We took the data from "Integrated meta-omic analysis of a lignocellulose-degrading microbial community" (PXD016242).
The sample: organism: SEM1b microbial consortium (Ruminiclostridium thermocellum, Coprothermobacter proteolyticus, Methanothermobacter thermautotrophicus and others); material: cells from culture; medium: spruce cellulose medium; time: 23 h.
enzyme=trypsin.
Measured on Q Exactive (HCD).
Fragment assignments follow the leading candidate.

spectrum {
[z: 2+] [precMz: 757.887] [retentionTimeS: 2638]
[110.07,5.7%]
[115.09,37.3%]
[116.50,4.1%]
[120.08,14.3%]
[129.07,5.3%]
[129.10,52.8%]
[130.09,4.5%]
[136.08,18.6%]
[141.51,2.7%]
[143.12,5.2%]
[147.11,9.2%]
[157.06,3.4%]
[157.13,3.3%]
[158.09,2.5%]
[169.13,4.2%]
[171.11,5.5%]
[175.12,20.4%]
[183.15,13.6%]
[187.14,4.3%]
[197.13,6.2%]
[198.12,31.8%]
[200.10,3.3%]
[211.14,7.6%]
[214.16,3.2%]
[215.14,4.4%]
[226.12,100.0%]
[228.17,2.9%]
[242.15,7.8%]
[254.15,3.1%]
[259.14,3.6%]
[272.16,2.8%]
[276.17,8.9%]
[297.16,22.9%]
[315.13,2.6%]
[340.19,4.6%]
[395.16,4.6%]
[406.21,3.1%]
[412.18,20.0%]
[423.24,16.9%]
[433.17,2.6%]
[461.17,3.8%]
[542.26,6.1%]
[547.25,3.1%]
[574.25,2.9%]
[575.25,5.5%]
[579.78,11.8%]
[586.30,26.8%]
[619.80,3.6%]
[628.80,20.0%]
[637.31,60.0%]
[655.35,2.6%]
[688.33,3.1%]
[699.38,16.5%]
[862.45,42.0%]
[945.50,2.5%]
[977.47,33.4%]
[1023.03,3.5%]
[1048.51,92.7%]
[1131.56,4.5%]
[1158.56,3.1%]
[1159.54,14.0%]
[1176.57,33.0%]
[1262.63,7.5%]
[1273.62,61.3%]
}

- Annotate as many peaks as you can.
  120.08: imm F
129.07: b2
136.08: imm Y
143.12: internal GI-CO
158.09: y1-NH3
171.11: internal GI
175.12: y1
183.15: internal IP-CO
198.12: internal PQ-CO
200.10: internal QA
211.14: internal IP
214.16: a3
226.12: internal PQ
242.15: b3
259.14: y2-NH3
276.17: y2
297.16: internal PQA
315.13: internal QAD
406.21: y3-NH3
412.18: internal PQAD
423.24: y3
575.25: internal PQADY
579.78: y9-H2O++
586.30: y4
628.80: y10-NH3++
637.31: y10++
688.33: internal PQADYL
699.38: y5
862.45: y6
977.47: y7
1048.51: y8
1158.56: y9-H2O
1159.54: y9-NH3
1176.57: y9
1273.62: y10

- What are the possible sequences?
  AGIPQADYLYFTR 0.99

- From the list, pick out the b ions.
  b2 and b3.